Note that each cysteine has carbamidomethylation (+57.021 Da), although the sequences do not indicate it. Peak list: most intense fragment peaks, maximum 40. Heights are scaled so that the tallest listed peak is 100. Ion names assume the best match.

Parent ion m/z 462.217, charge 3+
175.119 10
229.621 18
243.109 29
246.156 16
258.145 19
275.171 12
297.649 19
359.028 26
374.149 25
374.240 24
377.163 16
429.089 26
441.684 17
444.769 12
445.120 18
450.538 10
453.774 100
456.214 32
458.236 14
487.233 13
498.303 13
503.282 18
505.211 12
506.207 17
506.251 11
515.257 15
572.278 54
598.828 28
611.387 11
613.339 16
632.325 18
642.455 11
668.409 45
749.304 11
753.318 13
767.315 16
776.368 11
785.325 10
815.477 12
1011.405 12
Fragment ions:
- prec-H2O+++, 456.214
- b2+, 243.109
- b3+, 374.149
- y3+, 374.240
- y2-NH3+, 258.145
- y4+, 503.282
- y5+, 632.325
- y6-H2O+, 767.315
- b4+, 487.233
- b6+, 753.318
- y2+, 275.171
- b8+, 1011.405
- y8++, 506.251
- y6+, 785.325
Possible peptides:
- NQMLIEEEVQK and an aluminium ion in place of three protons (+23.958 Da), position not fixed by the fragments, 0.90
Species: Homo sapiens

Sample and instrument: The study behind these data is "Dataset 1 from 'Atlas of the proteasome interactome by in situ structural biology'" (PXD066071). Biological source: Homo sapiens. Experimental condition: treatment: in situ SDA crosslinking with UV; fraction: SEC fraction 10. The proteins had been digested by trypsin. Spectra were acquired on Orbitrap Eclipse.